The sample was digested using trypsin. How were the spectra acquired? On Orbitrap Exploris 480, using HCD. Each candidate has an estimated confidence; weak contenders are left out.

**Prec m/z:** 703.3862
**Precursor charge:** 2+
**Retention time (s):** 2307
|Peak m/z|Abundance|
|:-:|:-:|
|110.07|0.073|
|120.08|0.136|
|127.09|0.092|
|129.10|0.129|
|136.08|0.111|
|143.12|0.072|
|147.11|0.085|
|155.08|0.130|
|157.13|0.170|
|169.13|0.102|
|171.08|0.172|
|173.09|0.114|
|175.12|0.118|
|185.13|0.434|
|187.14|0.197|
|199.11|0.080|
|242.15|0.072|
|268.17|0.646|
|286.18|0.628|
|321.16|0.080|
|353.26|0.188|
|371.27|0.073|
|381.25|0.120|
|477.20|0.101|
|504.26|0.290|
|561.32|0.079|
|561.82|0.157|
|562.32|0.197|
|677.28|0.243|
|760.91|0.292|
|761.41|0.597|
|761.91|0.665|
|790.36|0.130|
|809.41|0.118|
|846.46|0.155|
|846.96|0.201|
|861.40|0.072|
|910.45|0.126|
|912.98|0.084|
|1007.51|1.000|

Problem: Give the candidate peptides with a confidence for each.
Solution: LATLPTYDEAIAK
Estimated probability: 99%
Competing matches: nothing close

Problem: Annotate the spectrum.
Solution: y1-H2O at 129.10, Imm-Y at 136.08, y1 at 147.11, int AT-H2O at 155.08, a2 at 157.13, int AT at 173.09, b2 at 185.13, int PT at 199.11, b3-H2O at 268.17, b3 at 286.18, b4-H2O at 381.25, int PTYD at 477.20, y9²⁺ at 504.26, int PTYDEA at 677.28, y7 at 809.41, y8 at 910.45, y9 at 1007.51

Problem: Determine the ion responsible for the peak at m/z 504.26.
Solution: m/z: 504.26 | Ion: y9²⁺ | Description: the last 9 residues (PTYDEAIAK), charge 2+